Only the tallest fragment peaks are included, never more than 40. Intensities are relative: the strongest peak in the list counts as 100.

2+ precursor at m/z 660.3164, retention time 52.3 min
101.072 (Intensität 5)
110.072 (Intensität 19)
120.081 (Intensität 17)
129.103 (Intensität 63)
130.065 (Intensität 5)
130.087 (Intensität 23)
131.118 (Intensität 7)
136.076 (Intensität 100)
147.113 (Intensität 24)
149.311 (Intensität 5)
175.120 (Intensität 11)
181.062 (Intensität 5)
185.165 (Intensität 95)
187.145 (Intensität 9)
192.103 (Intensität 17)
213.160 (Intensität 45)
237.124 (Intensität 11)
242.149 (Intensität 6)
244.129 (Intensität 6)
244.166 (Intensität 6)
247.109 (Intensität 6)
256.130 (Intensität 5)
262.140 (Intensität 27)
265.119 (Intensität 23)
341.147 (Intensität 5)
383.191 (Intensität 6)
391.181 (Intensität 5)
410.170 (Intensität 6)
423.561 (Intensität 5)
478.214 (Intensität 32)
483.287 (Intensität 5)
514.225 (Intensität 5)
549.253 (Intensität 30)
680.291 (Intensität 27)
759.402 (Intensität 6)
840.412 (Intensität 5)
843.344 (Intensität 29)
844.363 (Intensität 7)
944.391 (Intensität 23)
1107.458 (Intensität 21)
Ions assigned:
y1-H2O 129.103
y1-NH3 130.087
Y immonium 136.076
y1 147.113
a2 185.165
b2 213.160
internal YT-CO 237.124
y2-H2O 244.129
internal YT-H2O 247.109
y2 262.140
internal YT 265.119
y3 391.181
y4 478.214
y5 549.253
y6 680.291
y7 843.344
y8 944.391
y9 1107.458
Candidate: VLYTYMASEDK
Assignment confidence: 99%
Chemical formula: C59H90N12O20S | Monoisotopic mass: 1318.6115 Da | Intensity explained: 78% | Bonds covered: 9 of 10 | Organism: Homo sapiens | Precursor neutral mass: 1318.618 Da | Order taken from the database: V1-L2

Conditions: Taxonomy: Homo sapiens. Sample details: strain: HUVEC (primary human umbilical vein endothelial cells); material: endothelial cells; treatment: interleukin 1-beta; extract: cytoplasmic fraction; method: Q Exactive, data-dependent acquisition, label-free. Enzymatic digestion was performed using trypsin. For these spectra the fragmentation method was HCD.